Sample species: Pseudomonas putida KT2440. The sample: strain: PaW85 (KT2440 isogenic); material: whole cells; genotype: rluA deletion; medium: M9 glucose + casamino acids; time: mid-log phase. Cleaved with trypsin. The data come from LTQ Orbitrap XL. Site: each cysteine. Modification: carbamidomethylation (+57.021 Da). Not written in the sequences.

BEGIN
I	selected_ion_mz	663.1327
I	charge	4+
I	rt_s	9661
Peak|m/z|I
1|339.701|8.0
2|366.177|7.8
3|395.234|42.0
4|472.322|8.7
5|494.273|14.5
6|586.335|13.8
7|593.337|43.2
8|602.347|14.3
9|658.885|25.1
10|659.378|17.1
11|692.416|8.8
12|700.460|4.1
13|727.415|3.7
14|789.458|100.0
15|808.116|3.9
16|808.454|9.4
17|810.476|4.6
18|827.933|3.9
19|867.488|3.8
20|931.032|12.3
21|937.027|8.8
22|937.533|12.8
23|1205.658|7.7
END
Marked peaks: 339.701 (b(6) 2+); 395.234 (y(7) 2+); 494.273 (y(4)); 593.337 (y(5)); 602.347 (y(11) 2+); 658.885 (y(12) 2+); 692.416 (y(6)); 727.415 (y(20) 3+); 789.458 (y(7)); 808.116 (y(22) 3+); 808.454 (y(22) 3+ isotope); 931.032 (b(17) 2+); 937.027 (y(17) 2+); 937.533 (y(17) 2+ isotope); 1205.658 (b(11))
Best hit: KVIEHAVADLEKITGQKPVVTFAR
Estimated confidence: 90%
Formula: C120H201N33O34; Monoisotopic mass: 2648.5014 Da; Matched intensity: 83%; Backbone bonds with an ion: 11 of 23; Protein's organism: Pseudomonas putida; Measured neutral mass: 2648.502 Da; Residues the ladder does not order: K1-V2, I3-E4, H5-A6, A8-E11, T14-K17, T21-R24